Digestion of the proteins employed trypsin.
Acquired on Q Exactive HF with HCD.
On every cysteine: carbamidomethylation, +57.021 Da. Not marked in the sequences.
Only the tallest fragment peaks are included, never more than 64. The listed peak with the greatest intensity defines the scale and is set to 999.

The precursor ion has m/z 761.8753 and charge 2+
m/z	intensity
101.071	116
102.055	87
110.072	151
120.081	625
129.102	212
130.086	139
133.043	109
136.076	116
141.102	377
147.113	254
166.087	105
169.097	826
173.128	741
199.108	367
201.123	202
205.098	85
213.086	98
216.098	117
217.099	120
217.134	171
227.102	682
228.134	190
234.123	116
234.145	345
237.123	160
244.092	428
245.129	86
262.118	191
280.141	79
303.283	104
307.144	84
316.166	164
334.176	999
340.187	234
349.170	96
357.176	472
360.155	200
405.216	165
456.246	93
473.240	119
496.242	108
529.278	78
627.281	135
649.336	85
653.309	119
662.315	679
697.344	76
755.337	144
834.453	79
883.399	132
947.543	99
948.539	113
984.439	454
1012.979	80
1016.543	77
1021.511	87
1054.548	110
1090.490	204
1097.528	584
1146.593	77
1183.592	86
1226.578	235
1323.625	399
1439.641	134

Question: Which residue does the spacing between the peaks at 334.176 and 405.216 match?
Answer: A gap of 71.040 fits alanine (A), residue mass 71.037.

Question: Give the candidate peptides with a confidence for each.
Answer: NEIVTETSPFAPAF
ID confidence: 0.99

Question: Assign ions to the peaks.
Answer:
  102.055 E immonium
  120.081 F immonium
  166.087 y1
  216.098 a2
  237.123 y2
  244.092 b2
  316.166 y3-H2O
  334.176 y3
  357.176 b3
  405.216 y4
  456.246 b4
  649.336 y6

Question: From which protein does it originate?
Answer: Microtubule-associated protein 2 (MAP2, P11137), residues 331 to 344.